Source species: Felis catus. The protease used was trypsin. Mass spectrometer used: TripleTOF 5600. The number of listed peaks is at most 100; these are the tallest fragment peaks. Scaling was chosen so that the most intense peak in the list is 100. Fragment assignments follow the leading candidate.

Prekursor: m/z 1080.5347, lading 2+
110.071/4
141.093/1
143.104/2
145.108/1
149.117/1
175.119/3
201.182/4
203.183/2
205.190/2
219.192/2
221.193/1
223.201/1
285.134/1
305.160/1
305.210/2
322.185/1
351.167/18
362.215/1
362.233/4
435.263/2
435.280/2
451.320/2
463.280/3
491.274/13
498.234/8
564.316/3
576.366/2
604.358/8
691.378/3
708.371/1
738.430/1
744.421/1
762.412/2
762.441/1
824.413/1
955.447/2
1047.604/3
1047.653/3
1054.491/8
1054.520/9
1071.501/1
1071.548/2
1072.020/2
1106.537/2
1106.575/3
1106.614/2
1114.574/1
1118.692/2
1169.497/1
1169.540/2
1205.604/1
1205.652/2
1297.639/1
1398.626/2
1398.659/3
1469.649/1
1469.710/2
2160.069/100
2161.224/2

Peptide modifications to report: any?
Yes, it has an iTRAQ 8-plex tag on the N-terminus.

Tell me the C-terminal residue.
Residue: arginine (R).

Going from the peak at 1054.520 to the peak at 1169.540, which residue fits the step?
Observed difference: 115.020. Matching residue: aspartate (D). Residue mass: 115.027.

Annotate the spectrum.
175.119 y1, 322.185 y2, 435.263 y3, 564.316 y4, 824.413 y6, 955.447 y7, 1054.520 y8, 1169.540 y9, 1398.626 y11, 1469.649 y12, 362.233 b1, 491.274 b2, 604.358 b3, 762.441 b5, 1106.575 b8, 1205.652 b9, 305.160 y2-NH3, 744.421 b5-H2O, 463.280 a2, 576.366 a3, 1071.548 precursor-H2O²⁺, 1072.020 precursor-NH3²⁺, 2160.069 precursor

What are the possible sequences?
[+304.2054]-GEISATQDVMMEEIFR (0.99)

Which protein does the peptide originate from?
Bleomycin hydrolase (BLMH, A0ABI8A9U7), residues 203 to 218.

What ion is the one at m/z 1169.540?
The identity of the m/z 1169.540 peak is y9: the last 9 residues (DVMMEEIFR), charge 1+.